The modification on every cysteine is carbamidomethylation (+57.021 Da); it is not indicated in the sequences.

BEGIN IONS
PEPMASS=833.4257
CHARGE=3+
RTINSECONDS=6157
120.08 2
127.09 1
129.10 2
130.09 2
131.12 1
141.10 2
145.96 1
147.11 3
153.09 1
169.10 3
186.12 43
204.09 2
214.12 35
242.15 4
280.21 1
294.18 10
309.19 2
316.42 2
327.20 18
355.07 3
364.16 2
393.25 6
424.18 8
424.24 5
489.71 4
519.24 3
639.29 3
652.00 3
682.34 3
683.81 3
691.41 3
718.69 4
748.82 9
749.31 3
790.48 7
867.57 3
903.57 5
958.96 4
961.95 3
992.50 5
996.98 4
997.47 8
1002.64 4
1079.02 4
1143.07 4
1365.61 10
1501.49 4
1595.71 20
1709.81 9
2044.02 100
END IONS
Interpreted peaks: {"y1": 147.11, "y2": 294.18, "y3": 393.25, "y6": 691.41, "y7": 790.48, "y8": 903.57, "y9": 1002.64, "y19": 2044.02, "y21^2+": 1143.07, "b2": 214.12, "b3": 327.20, "b13": 1365.61, "b15": 1595.71, "y1-H2O": 129.10, "y1-NH3": 130.09, "b3-H2O": 309.19, "a2": 186.12, "int(LQ)": 242.15, "imm F": 120.08}
Proposed peptide: NVLQPSSVDSQTAMVLVNAIVFK with a calcium ion in place of two protons (+37.947 Da) (unlocalised)
Probability correct: 0.90
Organism: Gallus gallus | Precursor neutral mass: 2497.255 Da

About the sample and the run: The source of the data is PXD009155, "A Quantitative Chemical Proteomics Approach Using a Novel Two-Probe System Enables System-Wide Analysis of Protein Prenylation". Species in the dataset: Homo sapiens and Mus musculus. The proteins were cleaved with trypsin. Mass spectrometer: Q Exactive.